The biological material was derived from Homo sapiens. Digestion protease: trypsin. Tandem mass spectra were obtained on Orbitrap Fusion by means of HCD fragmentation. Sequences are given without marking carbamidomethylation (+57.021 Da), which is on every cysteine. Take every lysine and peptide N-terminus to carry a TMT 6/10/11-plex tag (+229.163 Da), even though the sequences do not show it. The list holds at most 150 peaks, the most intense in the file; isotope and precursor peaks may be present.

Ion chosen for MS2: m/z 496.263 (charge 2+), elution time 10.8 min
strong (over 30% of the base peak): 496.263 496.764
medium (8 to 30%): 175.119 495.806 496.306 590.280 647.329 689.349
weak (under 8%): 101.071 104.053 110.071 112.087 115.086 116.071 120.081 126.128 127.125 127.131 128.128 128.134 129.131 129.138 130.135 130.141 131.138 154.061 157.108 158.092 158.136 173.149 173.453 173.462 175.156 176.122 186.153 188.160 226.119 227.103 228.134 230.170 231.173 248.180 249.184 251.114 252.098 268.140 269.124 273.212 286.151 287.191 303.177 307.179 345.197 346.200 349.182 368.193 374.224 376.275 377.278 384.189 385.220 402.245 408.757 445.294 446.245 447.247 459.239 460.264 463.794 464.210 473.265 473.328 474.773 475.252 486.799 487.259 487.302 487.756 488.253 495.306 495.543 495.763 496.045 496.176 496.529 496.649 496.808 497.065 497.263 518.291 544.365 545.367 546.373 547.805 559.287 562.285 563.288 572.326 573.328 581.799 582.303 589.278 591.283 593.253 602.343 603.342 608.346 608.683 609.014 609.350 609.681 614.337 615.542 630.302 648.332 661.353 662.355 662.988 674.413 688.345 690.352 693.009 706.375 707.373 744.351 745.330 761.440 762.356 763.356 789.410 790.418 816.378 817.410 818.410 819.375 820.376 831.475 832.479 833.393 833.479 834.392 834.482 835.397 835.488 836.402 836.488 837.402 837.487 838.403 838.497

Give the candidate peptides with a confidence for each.
DGGMVQR (high)

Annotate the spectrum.
175.119 y1, 303.177 y2, 402.245 y3, 647.329 y6, 345.197 b1, 459.239 b3, 590.280 b4, 689.349 b5, 817.410 b6, 157.108 y1-H2O, 158.092 y1-NH3, 286.151 y2-NH3, 385.220 y3-NH3, 630.302 y6-NH3, 374.224 a2, 562.285 a4, 661.353 a5, 789.410 a6, 487.259 prec-H2O++, 496.263 prec++, 101.071 imm. Q, 104.053 imm. M, 112.087 imm. R-NH3, 230.170 cleaved tag, 126.128 tag reporter, 127.125 tag reporter, 127.131 tag reporter, 128.128 tag reporter, 128.134 tag reporter, 129.131 tag reporter, 129.138 tag reporter, 130.135 tag reporter, 130.141 tag reporter, 131.138 tag reporter, 176.122 y1 M+1, 231.173 cleaved tag M+1, 346.200 b1 M+1, 563.288 a4 M+1, 591.283 b4 M+1, 648.332 y6 M+1, 662.355 a5 M+1, 690.352 b5 M+1, 790.418 a6 M+1, 818.410 b6 M+1

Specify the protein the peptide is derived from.
Protein CLEC16A (CLEC16A, Q2KHT3), residues 719 to 725.